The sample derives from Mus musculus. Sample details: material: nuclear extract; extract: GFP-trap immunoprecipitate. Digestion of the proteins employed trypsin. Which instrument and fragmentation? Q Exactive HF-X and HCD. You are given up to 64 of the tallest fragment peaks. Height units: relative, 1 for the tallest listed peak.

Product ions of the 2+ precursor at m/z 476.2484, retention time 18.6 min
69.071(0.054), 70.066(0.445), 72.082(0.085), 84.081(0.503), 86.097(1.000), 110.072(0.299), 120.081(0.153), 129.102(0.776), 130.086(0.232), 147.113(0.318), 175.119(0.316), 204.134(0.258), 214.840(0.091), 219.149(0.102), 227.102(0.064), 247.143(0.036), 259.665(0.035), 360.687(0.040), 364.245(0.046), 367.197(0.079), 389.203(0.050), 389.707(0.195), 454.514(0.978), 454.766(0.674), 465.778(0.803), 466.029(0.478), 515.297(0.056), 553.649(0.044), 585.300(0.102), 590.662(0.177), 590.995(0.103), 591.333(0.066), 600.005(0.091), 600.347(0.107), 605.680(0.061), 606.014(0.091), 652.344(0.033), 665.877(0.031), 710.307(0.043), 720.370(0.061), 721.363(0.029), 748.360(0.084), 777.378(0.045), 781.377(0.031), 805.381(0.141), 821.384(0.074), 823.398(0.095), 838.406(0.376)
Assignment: IGEREYGK
Reliability: 0.99
Also possible: none close
Mods: none
Chemical formula: C41H66N12O14
Calculated monoisotopic mass: 950.4821 Da
Bond coverage: 6 of 7
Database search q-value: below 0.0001
Protein match: Polynucleotide 5'-hydroxyl-kinase NOL9 (Nol9, Q3TZX8)
Organism: Mus musculus
Precursor neutral mass: 950.482 Da
Identified fragments:
147.113 y1
204.134 y2
367.197 y3
652.344 y5
781.377 y6
838.406 y7
585.300 b5
748.360 b6
805.381 b7
129.102 y1-18
130.086 y1-17
821.384 y7-17
720.370 a6
84.081 immonium K-17
86.097 immonium L/I